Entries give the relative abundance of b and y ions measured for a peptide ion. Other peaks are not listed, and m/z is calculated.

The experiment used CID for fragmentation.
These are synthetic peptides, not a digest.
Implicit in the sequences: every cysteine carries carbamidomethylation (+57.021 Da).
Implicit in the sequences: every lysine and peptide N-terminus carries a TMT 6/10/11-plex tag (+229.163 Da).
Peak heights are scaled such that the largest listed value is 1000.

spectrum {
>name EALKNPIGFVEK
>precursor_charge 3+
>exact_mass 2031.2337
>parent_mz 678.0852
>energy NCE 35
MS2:
359.21=100 (b1)
376.28=270 (y1)
430.25=100 (b2)
450.80=180 (b4 2+)
505.32=280 (y2)
507.82=740 (b5 2+)
509.81=40 (y7 2+)
543.33=80 (b3)
556.35=360 (b6 2+)
604.39=320 (y3)
612.89=980 (b7 2+)
641.40=330 (b8 2+)
714.93=400 (b9 2+)
745.46=100 (y9 2+)
751.46=190 (y4)
764.47=310 (b10 2+)
802.00=180 (y10 2+)
808.48=1000 (y5)
828.99=170 (b11 2+)
837.52=270 (y11 2+)
900.59=40 (b4)
921.56=80 (y6)
1014.63=110 (b5)
1018.61=290 (y7)
1132.66=90 (y8)
1224.77=20 (b7)
1527.93=10 (b10)
}

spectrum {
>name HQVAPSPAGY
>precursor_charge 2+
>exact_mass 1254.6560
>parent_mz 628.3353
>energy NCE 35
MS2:
239.10=10 (y2)
310.14=20 (y3)
367.23=30 (b1)
407.19=520 (y4)
425.24=90 (b6 2+)
473.77=30 (b7 2+)
494.22=40 (y5)
495.29=140 (b2)
509.29=460 (b8 2+)
537.80=530 (b9 2+)
591.28=550 (y6)
594.36=380 (b3)
662.31=250 (y7)
665.39=1000 (b4)
761.38=20 (y8)
762.45=40 (b5)
849.48=660 (b6)
889.44=20 (y9)
1017.57=10 (b8)
}

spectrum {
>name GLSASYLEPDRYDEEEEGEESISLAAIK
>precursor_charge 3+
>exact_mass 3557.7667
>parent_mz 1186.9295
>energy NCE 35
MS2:
372.76=30 (y5 2+)
376.28=260 (y1)
400.28=80 (b2)
416.28=10 (y6 2+)
472.82=90 (y7 2+)
487.31=80 (b3)
489.36=250 (y2)
516.34=10 (y8 2+)
558.34=90 (b4)
560.40=250 (y3)
631.43=290 (y4)
645.38=100 (b5)
673.89=20 (y11 2+)
709.88=90 (b11 2+)
738.41=20 (y12 2+)
744.52=160 (y5)
791.41=70 (b12 2+)
802.93=30 (y13 2+)
808.44=190 (b6)
831.55=510 (y6)
848.92=1000 (b13 2+)
867.45=40 (y14 2+)
913.44=170 (b14 2+)
921.52=240 (b7)
931.98=50 (y15 2+)
944.63=120 (y7)
977.97=210 (b15 2+)
989.49=10 (y16 2+)
1031.67=320 (y8)
1042.49=450 (b16 2+)
1050.57=740 (b8)
1107.01=560 (b17 2+)
1135.52=210 (b18 2+)
1147.62=70 (b9)
1149.07=940 (y18 2+)
1160.71=210 (y9)
1200.04=230 (b19 2+)
1206.58=10 (y19 2+)
1255.11=640 (y20 2+)
1262.65=450 (b10)
1264.56=580 (b20 2+)
1289.75=70 (y10)
1308.08=410 (b21 2+)
1319.63=90 (y21 2+)
1346.77=240 (y11)
1364.62=500 (b22 2+)
1376.17=90 (y22 2+)
1408.14=240 (b23 2+)
1418.75=40 (b11)
1457.71=120 (y23 2+)
1464.68=420 (b24 2+)
1475.82=130 (y12)
1500.20=550 (b25 2+)
1501.22=110 (y24 2+)
1535.71=530 (b26 2+)
1536.74=380 (y25 2+)
1580.26=150 (y26 2+)
1581.81=40 (b12)
1592.26=300 (b27 2+)
1604.86=140 (y13)
1636.80=60 (y27 2+)
1696.84=100 (b13)
1733.90=110 (y14)
1825.88=30 (b14)
1862.94=200 (y15)
1977.97=20 (y16)
}

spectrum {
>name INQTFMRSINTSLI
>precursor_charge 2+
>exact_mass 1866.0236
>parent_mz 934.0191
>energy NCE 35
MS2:
343.25=86 (b1)
457.30=57 (b2)
547.31=29 (y5)
560.81=114 (b7 2+)
585.36=71 (b3)
604.33=57 (b8 2+)
660.39=71 (y6)
686.40=86 (b4)
717.89=300 (b10 2+)
747.42=14 (y7)
768.41=257 (b11 2+)
811.93=1000 (b12 2+)
833.47=157 (b5)
868.47=986 (b13 2+)
903.53=157 (y8)
964.51=86 (b6)
1034.57=86 (y9)
1120.61=43 (b7)
1181.63=100 (y10)
1207.65=14 (b8)
1282.68=86 (y11)
1320.73=71 (b9)
1410.74=57 (y12)
1434.77=43 (b10)
1524.78=271 (y13)
1535.82=29 (b11)
}

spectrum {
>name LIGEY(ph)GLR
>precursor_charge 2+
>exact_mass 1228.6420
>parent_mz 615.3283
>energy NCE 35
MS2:
175.12=50 (y1)
288.20=30 (y2)
343.25=630 (b1)
345.22=60 (y3)
444.20=150 (y7 2+)
456.34=720 (b2)
513.36=140 (b3)
588.25=550 (y4)
642.40=520 (b4)
717.30=40 (y5)
774.32=1000 (y6)
885.43=90 (b5)
887.40=760 (y7)
942.45=320 (b6)
1055.54=560 (b7)
}

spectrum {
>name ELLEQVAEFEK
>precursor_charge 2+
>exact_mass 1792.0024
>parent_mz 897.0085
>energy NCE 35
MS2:
359.21=300 (b1)
376.28=310 (y1)
426.74=20 (y5 2+)
472.30=440 (b2)
505.32=180 (y2)
540.30=20 (y7 2+)
585.38=430 (b3)
652.39=590 (y3)
714.42=640 (b4)
781.43=390 (y4)
842.48=780 (b5)
852.47=1000 (y5)
941.55=690 (b6)
951.53=470 (y6)
1012.59=340 (b7)
1079.59=390 (y7)
1141.63=480 (b8)
1208.64=490 (y8)
1288.70=160 (b9)
1321.72=330 (y9)
1417.74=330 (b10)
1434.80=290 (y10)
}

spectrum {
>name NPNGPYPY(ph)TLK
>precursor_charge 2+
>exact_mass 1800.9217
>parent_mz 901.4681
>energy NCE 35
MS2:
344.21=670 (b1)
376.28=410 (y1)
441.27=100 (b2)
465.75=80 (y5 2+)
489.36=100 (y2)
547.28=30 (y6 2+)
555.31=350 (b3)
590.41=90 (y3)
595.81=70 (y7 2+)
612.33=260 (b4)
624.32=30 (y8 2+)
681.34=80 (y9 2+)
709.38=50 (b5)
729.87=290 (y10 2+)
833.44=80 (y4)
872.45=750 (b6)
930.49=1000 (y5)
1093.55=110 (y6)
1190.61=290 (y7)
1212.53=60 (b8)
1247.63=380 (y8)
1313.58=30 (b9)
1361.67=170 (y9)
1426.66=150 (b10)
1458.72=760 (y10)
}

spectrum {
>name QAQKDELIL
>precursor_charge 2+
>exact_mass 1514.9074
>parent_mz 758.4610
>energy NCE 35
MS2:
358.27=50 (y3)
429.27=20 (b2)
457.79=40 (b4 2+)
515.31=530 (b5 2+)
557.32=20 (b3)
579.83=390 (b6 2+)
636.37=910 (b7 2+)
692.91=1000 (b8 2+)
914.58=10 (b4)
959.60=30 (y6)
1087.66=20 (y7)
1158.69=70 (y8)
}

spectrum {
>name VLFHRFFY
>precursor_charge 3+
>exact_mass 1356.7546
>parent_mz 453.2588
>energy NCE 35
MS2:
182.08=140 (y1)
329.24=120 (b1)
363.73=80 (b4 2+)
385.19=310 (y5 2+)
441.78=240 (b5 2+)
442.32=440 (b2)
515.31=250 (b6 2+)
588.85=700 (b7 2+)
589.39=1000 (b3)
632.32=220 (y4)
769.38=130 (y5)
916.45=10 (y6)
}